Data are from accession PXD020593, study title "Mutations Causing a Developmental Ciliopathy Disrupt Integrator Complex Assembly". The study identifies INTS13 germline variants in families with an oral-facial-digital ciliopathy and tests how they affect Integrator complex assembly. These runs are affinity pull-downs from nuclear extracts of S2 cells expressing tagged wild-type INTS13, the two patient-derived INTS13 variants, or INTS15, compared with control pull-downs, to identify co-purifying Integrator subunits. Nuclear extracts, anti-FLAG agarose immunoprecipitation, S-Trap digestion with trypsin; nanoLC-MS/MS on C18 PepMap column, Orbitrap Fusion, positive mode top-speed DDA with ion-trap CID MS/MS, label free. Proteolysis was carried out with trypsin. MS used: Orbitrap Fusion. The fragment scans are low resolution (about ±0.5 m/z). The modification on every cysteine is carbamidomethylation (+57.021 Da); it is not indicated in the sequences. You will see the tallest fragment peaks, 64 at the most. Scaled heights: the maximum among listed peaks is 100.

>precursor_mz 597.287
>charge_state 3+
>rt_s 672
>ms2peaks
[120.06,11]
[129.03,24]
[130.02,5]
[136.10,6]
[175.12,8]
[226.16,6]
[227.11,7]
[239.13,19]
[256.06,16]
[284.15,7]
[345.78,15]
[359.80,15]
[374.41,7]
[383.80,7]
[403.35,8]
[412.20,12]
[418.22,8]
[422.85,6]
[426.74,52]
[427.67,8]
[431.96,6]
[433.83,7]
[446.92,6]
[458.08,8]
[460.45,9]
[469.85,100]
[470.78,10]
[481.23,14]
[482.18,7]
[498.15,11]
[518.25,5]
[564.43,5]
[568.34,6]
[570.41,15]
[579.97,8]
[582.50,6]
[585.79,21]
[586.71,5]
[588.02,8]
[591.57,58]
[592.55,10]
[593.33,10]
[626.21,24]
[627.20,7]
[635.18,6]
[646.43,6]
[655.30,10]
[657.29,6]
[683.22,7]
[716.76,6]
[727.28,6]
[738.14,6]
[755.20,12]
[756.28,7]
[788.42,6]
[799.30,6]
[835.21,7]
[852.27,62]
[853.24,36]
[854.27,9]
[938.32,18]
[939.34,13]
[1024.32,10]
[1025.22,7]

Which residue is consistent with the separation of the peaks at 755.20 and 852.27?
Here the gap is 97.07, a match for proline (P) with its residue mass of 97.05.

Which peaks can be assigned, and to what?
- y1, 175.12
- y3, 498.15
- y4, 626.21
- y5, 755.20
- y6, 852.27
- y6++, 426.74
- y8, 1024.32
- y11++, 655.30
- b2, 256.06
- b2++, 129.03
- b4, 481.23
- b6, 635.18
- b7++, 383.80
- b8++, 412.20
- b9, 938.32
- b9++, 469.85
- b10++, 518.25
- b10+++, 345.78
- y6-NH3, 835.21
- b2-NH3, 239.13
- b14-H2O++, 799.30
- precursor-H2O+++, 591.57
- Y immonium, 136.10
- y4 M+1, 627.20
- y5 M+1, 756.28
- y6 M+1, 853.24
- b9 M+1, 939.34
- y8 M+1, 1025.22

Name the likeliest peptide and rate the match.
VRPKPGMGDPEQCYR
Probability correct: 99%
Also possible: none in contention

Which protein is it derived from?
RNA-binding protein lark (lark, Q94901, Drosophila melanogaster), residues 158 to 172.